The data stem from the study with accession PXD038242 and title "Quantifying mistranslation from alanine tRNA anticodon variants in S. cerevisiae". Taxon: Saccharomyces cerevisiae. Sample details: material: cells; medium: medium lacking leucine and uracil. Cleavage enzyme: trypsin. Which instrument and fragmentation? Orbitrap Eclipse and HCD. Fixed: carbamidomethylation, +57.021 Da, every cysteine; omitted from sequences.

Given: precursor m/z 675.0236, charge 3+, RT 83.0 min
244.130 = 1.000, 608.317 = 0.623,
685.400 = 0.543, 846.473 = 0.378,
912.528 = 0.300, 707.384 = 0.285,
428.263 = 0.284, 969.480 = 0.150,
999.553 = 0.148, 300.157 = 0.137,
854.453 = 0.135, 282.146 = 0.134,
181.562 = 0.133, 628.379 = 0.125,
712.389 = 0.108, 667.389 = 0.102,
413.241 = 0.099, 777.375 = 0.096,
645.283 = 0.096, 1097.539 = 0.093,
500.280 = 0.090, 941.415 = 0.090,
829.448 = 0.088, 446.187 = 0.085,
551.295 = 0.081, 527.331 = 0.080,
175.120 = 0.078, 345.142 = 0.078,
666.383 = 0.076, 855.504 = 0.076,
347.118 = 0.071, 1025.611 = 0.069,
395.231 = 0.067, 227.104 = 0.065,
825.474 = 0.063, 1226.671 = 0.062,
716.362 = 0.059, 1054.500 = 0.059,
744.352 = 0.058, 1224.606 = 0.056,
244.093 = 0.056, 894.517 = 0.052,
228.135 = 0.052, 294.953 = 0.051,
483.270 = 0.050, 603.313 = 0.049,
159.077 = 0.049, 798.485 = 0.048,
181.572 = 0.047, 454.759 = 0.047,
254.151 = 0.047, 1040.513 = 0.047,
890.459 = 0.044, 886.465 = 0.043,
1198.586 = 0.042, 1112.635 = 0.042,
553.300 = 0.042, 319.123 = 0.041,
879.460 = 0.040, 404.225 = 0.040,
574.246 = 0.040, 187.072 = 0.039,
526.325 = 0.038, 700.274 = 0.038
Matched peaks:
175.120	y1
244.093	internal GAD
282.146	b2-18
300.157	b2
345.142	internal TGAD
395.231	b3-18
404.225	y3
413.241	b3
454.759	b8-18^2+
483.270	b9-18^2+
526.325	b4
551.295	y4
608.317	y5
707.384	y6
712.389	b6
825.474	b7
854.453	y7
969.480	y8
1040.513	y9
1097.539	y10
1198.586	y11
Leading candidate: EK[Acetyl]ILEGLTGADFVGFQTR (95%)
Mods: acetylation on K2 | Elemental formula: C91H143N23O29 | Theoretical neutral mass: 2022.0422 Da | Intensity explained: 33% | Backbone bonds with an ion: 14 of 17 | Residues the ladder does not order: E1-K2, E5-G6, Q16-T17